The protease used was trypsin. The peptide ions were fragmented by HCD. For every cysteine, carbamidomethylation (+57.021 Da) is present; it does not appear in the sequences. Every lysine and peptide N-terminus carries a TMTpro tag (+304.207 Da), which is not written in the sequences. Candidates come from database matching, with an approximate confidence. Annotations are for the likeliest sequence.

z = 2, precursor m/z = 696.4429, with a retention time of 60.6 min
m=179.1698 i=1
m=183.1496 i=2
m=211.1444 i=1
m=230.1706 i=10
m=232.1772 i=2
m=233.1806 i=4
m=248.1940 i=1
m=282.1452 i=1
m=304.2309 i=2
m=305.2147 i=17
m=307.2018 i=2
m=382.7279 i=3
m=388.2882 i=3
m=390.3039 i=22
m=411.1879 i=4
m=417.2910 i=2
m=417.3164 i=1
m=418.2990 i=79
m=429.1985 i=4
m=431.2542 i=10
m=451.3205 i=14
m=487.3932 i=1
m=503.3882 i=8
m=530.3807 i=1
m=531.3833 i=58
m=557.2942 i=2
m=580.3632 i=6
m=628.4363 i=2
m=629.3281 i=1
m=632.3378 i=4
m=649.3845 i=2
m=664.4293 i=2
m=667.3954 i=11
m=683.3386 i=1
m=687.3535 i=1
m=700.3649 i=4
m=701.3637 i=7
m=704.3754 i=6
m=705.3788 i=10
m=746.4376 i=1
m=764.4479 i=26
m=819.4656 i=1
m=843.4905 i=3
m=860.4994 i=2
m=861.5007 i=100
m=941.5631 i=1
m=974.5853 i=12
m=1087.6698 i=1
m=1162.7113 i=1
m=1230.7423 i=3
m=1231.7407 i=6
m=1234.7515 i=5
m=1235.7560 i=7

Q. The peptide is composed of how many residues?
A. The peptide has 7 residues.

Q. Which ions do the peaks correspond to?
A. 861.50 (y5), 418.30 (b1), 531.38 (b2), 764.45 (y4), 390.30 (a1), 305.21 (whole tag), 451.32 (y1), 974.59 (y6), 667.40 (y3), 431.25 (y5++), 503.39 (a2), 580.36 (y2), 411.19 (int PPSE), 843.49 (y5-H2O), 382.73 (y4++), 628.44 (b3), 183.15 (int LP-CO), 649.38 (y3-H2O), 941.56 (b6), 211.14 (int LP), 746.44 (y4-H2O), 282.15 (int PPS)

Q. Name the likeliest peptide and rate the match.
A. {"LLPPSEK": "high, 99%"}

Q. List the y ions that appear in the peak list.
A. y1, y2, y3, y4, y5 and y6.

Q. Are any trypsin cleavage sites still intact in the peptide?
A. It has none.